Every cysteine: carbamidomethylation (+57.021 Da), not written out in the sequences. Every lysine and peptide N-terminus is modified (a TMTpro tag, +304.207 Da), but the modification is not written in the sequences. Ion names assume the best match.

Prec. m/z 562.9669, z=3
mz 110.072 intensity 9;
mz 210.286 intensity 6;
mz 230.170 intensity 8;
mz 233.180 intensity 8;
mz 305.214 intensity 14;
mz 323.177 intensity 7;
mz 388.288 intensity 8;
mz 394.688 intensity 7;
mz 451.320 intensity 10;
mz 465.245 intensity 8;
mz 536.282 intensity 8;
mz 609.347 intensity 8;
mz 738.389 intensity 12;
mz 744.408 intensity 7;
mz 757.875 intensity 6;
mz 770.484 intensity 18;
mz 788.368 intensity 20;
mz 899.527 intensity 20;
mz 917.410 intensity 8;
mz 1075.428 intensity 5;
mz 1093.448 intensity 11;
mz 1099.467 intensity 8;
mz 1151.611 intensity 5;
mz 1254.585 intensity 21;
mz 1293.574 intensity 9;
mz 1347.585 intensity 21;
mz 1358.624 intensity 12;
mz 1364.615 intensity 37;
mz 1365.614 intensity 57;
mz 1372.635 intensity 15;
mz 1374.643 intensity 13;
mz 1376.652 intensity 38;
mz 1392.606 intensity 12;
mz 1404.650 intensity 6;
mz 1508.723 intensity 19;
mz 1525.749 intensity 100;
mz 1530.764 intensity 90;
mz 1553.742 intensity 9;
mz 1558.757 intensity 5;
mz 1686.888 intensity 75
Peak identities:
* 451.32 = y1
* 770.48 = y3
* 899.53 = y4
* 1151.61 = y6
* 465.25 = b1
* 536.28 = b2
* 788.37 = b4
* 394.69 = b4 2+
* 917.41 = b5
* 1686.89 = prec
* 110.07 = immonium H
* 305.21 = whole tag
Matches:
- CAHDEYRK	90%
Modifications: only the fixed ones
Precursor mass error: -0.9 ppm
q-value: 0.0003
Observed mass: 1685.879 Da

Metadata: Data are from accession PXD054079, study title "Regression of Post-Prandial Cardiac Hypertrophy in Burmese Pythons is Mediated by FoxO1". This one is from Python bivittatus. Digested with trypsin. Instrument used: Q Exactive HF-X. Charge deconvolution was applied to those fragments whose charge was readable.